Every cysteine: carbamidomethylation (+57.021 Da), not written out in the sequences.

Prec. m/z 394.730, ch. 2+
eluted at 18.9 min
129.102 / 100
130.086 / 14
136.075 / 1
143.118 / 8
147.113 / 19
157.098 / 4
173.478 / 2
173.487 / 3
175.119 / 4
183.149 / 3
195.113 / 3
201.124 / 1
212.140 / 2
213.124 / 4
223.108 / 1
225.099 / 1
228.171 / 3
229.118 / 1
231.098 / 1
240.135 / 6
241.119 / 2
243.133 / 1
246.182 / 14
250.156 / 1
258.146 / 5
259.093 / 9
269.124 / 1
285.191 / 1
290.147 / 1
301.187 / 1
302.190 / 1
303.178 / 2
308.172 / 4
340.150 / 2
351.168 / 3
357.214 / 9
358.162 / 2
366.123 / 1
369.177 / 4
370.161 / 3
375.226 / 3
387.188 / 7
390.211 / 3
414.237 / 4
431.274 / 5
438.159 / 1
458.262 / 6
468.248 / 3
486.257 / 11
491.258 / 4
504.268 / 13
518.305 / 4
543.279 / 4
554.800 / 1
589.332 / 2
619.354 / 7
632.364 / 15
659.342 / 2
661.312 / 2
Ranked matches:
1. GVKEEVK: firm
Theoretical neutral mass: 787.4440 Da | Intensity explained: 74% | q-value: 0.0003 | Source protein: Histone deacetylase 1 (HDAC1, Q13547) | Species: Homo sapiens | Observed mass: 787.445 Da | Order not shown by the fragments: G1-V2
Peak labels: 129.102 a2 | 147.113 y1 | 632.364 y5 | 246.182 y2 | 130.086 y1-NH3 | 504.268 y4 | 486.257 y4-H2O | 357.214 y3-H2O | 259.093 int EE | 387.188 int KEE | 240.135 int KE-H2O | 258.146 int KE | 369.177 int KEE-H2O | 157.098 b2 | 543.279 b5 | 414.237 b4 | 308.172 y5-NH3 2+ | 228.171 y2-H2O | 375.226 y3 | 340.150 int EEV-H2O | 358.162 int EEV | 201.124 int EV-CO | 285.191 b3 | 231.098 int EE-CO | 229.118 int EV

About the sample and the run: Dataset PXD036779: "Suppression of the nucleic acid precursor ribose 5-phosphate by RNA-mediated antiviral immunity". The sample was taken from Homo sapiens. The study asks how the antiviral kinase PKR changes host glucose metabolism, and proposes that it phosphorylates and inhibits ribose 5-phosphate isomerase A (RPIA). In this proteomics part, split-Venus-tagged RPIA was co-expressed in PKR-suppressed HEK293 cells with either wild-type PKR or kinase-dead PKR (K296R). Complexes were captured by GFP-Trap to map phosphorylated residues. Sample details: strain: HEK293 (PKR suppressed); material: cells; time: 48 h after transfection; extract: GFP-Trap pull-down, tryptic digest. The sample was digested using trypsin. Measurements were performed with Orbitrap Fusion as the instrument.